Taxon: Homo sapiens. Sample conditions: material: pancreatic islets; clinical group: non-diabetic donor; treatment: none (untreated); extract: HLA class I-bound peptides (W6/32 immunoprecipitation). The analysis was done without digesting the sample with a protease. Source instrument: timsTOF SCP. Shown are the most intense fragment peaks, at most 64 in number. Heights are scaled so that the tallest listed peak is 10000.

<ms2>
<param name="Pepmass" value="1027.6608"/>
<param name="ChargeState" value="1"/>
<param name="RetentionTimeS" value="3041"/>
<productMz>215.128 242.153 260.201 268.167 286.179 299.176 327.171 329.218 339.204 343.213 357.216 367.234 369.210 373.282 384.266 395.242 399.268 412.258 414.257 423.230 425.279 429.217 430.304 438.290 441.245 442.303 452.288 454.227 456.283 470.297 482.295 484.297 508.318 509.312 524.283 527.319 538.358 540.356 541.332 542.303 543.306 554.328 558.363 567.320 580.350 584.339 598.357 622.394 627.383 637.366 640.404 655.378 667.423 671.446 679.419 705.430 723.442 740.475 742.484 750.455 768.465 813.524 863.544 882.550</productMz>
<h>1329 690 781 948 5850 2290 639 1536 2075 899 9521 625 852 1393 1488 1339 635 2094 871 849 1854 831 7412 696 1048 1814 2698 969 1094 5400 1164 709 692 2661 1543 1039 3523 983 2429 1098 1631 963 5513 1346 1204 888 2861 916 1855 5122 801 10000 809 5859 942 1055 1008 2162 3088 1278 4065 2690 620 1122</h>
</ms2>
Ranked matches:
1. TLAAIQGLLK (near certain)
Formula: C47H86N12O13; Monoisotopic mass: 1026.6437 Da; Mass error: +9.5 ppm; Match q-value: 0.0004; Neutral mass: 1026.654 Da; Order taken from the database: T1-L2, L9-K10
Fragment annotation: internal IQ at 242.153, y2 at 260.201, b3 at 286.179, internal IQG at 299.176, a4 at 329.218, b4 at 357.216, y3 at 373.282, internal IQGL at 412.258, y4 at 430.304, a5 at 442.303, b5-H2O at 452.288, b5 at 470.297, y5-NH3 at 541.332, y5 at 558.363, b6-H2O at 580.350, b6 at 598.357, a7 at 627.383, b7-H2O at 637.366, b7 at 655.378, y6 at 671.446, a8 at 740.475, y7 at 742.484, b8-H2O at 750.455, b8 at 768.465, y8 at 813.524, b9-H2O at 863.544